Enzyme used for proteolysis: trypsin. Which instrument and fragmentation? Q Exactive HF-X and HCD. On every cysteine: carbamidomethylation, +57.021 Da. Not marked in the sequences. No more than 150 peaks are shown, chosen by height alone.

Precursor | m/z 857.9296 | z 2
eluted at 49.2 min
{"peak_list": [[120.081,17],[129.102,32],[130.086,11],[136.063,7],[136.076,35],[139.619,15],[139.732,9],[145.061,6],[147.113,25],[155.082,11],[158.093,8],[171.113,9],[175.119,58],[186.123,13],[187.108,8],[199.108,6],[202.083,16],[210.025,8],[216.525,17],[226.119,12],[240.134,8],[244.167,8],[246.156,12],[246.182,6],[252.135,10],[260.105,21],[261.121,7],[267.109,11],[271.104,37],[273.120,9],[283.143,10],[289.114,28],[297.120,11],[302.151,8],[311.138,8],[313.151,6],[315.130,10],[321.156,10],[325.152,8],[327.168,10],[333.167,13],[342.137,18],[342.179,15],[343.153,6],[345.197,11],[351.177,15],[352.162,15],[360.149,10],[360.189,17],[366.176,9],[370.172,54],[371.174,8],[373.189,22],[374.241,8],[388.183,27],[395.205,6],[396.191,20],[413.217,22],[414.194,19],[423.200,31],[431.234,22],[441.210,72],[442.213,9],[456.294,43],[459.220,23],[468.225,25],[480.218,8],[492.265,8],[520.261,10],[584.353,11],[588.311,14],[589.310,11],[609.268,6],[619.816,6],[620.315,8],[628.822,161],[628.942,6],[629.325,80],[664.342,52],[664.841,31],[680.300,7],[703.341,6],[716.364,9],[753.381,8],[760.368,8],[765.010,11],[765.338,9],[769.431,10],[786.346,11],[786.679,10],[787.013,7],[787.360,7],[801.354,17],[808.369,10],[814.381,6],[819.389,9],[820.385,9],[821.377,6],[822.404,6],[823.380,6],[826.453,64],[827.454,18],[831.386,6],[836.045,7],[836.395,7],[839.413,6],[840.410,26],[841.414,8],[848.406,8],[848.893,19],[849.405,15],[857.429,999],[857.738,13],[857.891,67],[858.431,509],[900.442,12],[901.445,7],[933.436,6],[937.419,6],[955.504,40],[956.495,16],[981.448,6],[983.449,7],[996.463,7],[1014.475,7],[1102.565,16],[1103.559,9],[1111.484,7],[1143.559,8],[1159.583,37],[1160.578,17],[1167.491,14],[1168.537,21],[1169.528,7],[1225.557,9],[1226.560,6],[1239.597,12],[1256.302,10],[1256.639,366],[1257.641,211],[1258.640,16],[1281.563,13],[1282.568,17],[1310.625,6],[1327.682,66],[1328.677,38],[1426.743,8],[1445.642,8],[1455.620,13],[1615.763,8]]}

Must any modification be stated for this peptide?
Nope.

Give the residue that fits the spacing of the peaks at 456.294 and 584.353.
Gap: 128.059 | Match: glutamine (Q) | Residue mass: 128.059

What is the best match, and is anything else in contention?
SGGSVAPGFEGGQQPLAR
Chance of being right: 0.99

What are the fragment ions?
175.119: y1 | 246.156: y2 | 456.294: y4 | 584.353: y5 | 769.431: y7 | 826.453: y8 | 955.504: y9 | 1102.565: y10 | 1159.583: y11 | 1256.639: y12 | 628.822: y12^2+ | 1327.682: y13 | 664.342: y13^2+ | 1426.743: y14 | 145.061: b2 | 202.083: b3 | 289.114: b4 | 388.183: b5 | 459.220: b6 | 760.368: b9 | 158.093: y1-17 | 619.816: y12-18^2+ | 620.315: y12-17^2+ | 271.104: b4-18 | 370.172: b5-18 | 441.210: b6-18 | 261.121: a4 | 360.189: a5 | 155.082: int PG | 171.113: int VA | 187.108: int SV | 226.119: int QP | 302.151: int PGF | 373.189: int APGF | 120.081: immonium F | 371.174: b5-18 iso1 | 442.213: b6-18 iso1 | 629.325: y12^2+ iso1 | 664.841: y13^2+ iso1 | 827.454: y8 iso1 | 1103.559: y10 iso1 | 1160.578: y11 iso1 | 1257.641: y12 iso1 | 1258.640: y12 iso2 | 1328.677: y13 iso1

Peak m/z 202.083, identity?
Ion b3 is the peak at m/z 202.083: the first 3 residues (SGG), charge 1+.

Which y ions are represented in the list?
y1, y2, y4, y5, y7, y8, y9, y10, y11, y12, y13 and y14.

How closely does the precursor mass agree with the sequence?
Referenced to the computed m/z of 857.9290, the error is +0.7 ppm.